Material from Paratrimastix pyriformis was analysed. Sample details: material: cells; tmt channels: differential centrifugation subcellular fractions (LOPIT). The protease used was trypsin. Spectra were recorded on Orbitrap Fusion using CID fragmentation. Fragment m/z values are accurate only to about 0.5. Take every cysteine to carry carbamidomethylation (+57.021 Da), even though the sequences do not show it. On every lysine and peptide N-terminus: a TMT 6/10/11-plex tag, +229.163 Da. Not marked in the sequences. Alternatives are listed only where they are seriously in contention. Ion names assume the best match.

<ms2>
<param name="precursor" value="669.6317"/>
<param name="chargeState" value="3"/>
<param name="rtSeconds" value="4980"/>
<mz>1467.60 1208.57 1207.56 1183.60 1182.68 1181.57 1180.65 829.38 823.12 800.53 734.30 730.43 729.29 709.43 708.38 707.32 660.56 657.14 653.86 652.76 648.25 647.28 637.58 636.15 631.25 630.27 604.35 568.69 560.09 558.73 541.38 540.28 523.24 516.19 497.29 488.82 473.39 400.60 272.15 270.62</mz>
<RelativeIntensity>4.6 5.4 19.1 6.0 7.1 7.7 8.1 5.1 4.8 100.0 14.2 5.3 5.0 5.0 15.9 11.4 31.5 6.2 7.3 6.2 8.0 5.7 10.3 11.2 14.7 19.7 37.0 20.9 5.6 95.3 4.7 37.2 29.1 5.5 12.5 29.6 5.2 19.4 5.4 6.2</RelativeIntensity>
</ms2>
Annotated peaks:
y2 +PR	272.15
y7	800.53
y7++	400.60
y9++ +CA	516.19
b4	829.38
b5++ +M[Oxidation]	488.82
b6++ +C	568.69
b7 +A	1207.56
b7++	604.35
b8++ +P	652.76
y5-NH3 or b2-NH3	523.24
y5 or b2	540.28
y12++ or b9++	734.30
b7 13C	1208.57
Candidates: {"FYCEM[Oxidation]CAPYPGNPR": "high"}
PTMs: oxidation on M5; Calculated mass: 2005.8688 Da; Intensity explained: 51%; Protein: Phosphoglucomutase (PAPYR_2084, A0ABQ8UQT0); Location: 558-571; Protein's organism: Paratrimastix pyriformis; Observed mass: 2005.873 Da